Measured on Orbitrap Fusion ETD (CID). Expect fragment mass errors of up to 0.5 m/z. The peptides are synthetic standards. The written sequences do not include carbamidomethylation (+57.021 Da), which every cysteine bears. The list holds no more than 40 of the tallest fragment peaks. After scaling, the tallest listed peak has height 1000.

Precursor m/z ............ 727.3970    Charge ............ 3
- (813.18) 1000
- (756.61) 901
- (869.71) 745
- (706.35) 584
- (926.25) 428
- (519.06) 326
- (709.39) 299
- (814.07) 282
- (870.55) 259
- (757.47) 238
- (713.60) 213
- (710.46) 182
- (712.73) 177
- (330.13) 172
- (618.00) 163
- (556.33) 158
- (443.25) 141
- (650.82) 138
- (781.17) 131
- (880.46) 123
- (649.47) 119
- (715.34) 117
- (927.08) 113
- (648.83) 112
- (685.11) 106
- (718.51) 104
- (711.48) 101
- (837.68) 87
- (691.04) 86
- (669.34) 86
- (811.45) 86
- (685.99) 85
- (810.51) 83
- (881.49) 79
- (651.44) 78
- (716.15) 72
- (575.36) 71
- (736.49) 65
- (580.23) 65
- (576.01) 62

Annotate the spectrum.
ion	m/z
b3	330.13
b4	443.25
y9++	519.06
b5	556.33
y10++	575.36
y15+++	580.23
y16+++	618.00
y11++	648.83
b11++ or y17+++	650.82
b6-H2O	651.44
b6	669.34
y13++	756.61
y14++	813.18
y15++	869.71
y8	880.46
y8 iso1	881.49
y16++	926.25

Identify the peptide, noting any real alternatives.
DDVLLLSQFIRPHGGM(ox)LPR (confidence 99%)

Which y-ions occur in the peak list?
y8, y9, y10, y11, y13, y14, y15 and y16.

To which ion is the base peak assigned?
The identity of the m/z 813.18 peak is y14++: the last 14 residues (LSQFIRPHGGMLPR), charge 2+.

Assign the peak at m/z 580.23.
m/z 580.23 represents y15+++, namely the last 15 residues (LLSQFIRPHGGMLPR), charge 3+.

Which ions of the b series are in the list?
b3, b4, b5 and b6.